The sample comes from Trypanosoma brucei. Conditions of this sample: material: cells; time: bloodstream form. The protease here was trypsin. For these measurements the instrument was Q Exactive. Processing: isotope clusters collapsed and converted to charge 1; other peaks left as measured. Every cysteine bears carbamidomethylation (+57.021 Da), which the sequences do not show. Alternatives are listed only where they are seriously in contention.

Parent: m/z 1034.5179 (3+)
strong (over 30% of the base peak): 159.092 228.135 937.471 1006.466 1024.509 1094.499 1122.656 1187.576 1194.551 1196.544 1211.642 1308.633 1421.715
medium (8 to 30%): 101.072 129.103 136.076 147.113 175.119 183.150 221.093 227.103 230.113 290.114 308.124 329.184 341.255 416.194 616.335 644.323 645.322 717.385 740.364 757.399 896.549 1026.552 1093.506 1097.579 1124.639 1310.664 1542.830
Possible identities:
1. KIVPECVSIAWSADGSTLYSGYTDNVIR	highly likely
Mods: only the fixed ones | Theoretical neutral mass: 3100.5176 Da | Precursor mass error: +4.6 ppm | Matched intensity: 35% | Bonds covered: 8 of 27 | Source protein: Small ribosomal subunit protein RACK1 (P69103) | Protein's organism: Trypanosoma brucei | Observed mass: 3100.532 Da
Peaks accounted for:
immonium Y	136.076
immonium W	159.092
y1	175.119
int(YSG-H2O)	290.114
int(YSG)	308.124
b3	341.255
int(AWSA)	416.194
y5	616.335
y6	717.385
y8	937.471
y9	1024.509
b9	1026.552
y10	1187.576